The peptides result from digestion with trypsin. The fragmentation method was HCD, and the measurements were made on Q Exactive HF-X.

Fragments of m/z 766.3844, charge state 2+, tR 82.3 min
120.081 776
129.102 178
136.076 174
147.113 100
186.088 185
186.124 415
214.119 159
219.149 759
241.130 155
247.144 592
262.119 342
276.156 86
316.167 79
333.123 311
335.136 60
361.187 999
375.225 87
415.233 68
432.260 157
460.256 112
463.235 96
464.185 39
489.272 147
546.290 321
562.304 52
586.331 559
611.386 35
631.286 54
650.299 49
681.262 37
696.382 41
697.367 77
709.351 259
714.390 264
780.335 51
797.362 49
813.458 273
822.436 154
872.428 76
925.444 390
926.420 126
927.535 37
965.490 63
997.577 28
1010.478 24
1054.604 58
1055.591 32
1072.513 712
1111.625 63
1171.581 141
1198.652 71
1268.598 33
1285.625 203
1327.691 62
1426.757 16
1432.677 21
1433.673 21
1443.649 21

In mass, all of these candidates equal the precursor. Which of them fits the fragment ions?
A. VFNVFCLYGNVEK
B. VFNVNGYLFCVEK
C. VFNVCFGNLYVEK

Chosen: A (VFNVFCLYGNVEK). Matches among the b and y ions: 14 for A, 10 for B and 11 for C.

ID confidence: 0.99
Peak assignments:
120.081 immonium F
129.102 y1-H2O
136.076 immonium Y
147.113 y1
186.124 int NV-CO
214.119 int NV
219.149 a2
247.144 b2
262.119 int FN
276.156 y2
335.136 int YGN
361.187 b3
375.225 y3
432.260 a4
460.256 b4
463.235 int VFCL
489.272 y4
546.290 y5
709.351 y6
822.436 y7
925.444 y8
1072.513 y9
1171.581 y10
1268.598 y11-NH3
1285.625 y11